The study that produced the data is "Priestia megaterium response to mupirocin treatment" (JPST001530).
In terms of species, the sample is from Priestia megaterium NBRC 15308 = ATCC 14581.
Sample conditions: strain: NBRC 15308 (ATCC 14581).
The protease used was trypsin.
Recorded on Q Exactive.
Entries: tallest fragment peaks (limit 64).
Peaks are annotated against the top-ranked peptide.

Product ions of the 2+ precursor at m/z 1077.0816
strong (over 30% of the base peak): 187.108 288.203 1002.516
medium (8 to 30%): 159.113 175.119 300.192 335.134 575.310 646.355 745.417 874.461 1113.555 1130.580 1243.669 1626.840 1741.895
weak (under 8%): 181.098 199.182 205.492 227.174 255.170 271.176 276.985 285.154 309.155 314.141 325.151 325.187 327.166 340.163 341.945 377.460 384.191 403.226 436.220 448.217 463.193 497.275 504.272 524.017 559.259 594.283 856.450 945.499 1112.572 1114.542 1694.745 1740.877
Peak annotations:
175.12	y1
288.20	y2
403.23	y3
504.27	y4
575.31	y5
646.36	y6
745.42	y7
874.46	y8
945.50	y9
1002.52	y10
1130.58	y11
1243.67	y12
1626.84	y16
1740.88	y17
187.11	b2
300.19	b3
271.18	y2-NH3
856.45	y8-H2O
1112.57	y11-H2O
1113.56	y11-NH3
159.11	a2
199.18	II-CO internal
227.17	II internal
285.15	ING internal
309.16	PTQ-H2O internal
327.17	PTQ internal
First choice: SVIINGPTQLQGAEVAATDLR
Estimated probability: 99%
Modified residues: none; Chemical formula: C92H157N27O32; Theoretical neutral mass: 2152.1488 Da; Protein: UDP-N-acetylglucosamine 1-carboxyvinyltransferase (murA, A0A0B6AJU0); Position in protein: 352-372; Order not shown by the fragments: S1-V2, G6-Q9